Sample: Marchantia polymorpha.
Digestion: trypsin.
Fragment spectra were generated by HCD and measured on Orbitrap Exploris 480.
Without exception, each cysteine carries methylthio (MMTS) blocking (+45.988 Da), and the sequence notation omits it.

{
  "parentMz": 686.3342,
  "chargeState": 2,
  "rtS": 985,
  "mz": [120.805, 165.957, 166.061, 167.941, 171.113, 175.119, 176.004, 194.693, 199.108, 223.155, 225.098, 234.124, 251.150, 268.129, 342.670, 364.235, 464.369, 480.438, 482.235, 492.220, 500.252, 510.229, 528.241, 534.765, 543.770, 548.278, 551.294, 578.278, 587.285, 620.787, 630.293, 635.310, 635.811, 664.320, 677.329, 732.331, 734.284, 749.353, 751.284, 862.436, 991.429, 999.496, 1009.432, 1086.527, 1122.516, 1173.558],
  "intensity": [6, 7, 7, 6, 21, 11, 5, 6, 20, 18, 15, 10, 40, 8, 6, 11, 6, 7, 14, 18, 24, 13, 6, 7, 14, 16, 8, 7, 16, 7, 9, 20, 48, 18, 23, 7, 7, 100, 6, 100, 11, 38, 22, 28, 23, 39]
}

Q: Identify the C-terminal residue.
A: Residue: arginine (R).

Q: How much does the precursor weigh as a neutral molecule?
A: The neutral mass is 1370.654 Da, from (m/z − 1.00728) × 2.

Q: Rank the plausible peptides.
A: TPSSHINSASSQR
Confidence: near certain

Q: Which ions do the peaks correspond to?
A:
171.113 → a2
175.119 → y1
199.108 → b2
223.155 → internal HI-CO
225.098 → internal SH
251.150 → internal HI
268.129 → b3-H2O
482.235 → a5
492.220 → b5-H2O
500.252 → y9++
510.229 → b5
534.765 → y10-H2O++
543.770 → y10++
548.278 → y5
578.278 → y11-H2O++
587.285 → y11++
635.310 → y6
635.811 → y12++
677.329 → precursor-H2O++
732.331 → y7-NH3
749.353 → y7
862.436 → y8
999.496 → y9
1086.527 → y10
1173.558 → y11

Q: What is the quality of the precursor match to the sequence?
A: Referenced to the computed m/z of 686.3342, the error is 0.0 ppm.

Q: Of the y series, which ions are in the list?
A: y1, y5, y6, y7, y8, y9, y10, y11 and y12.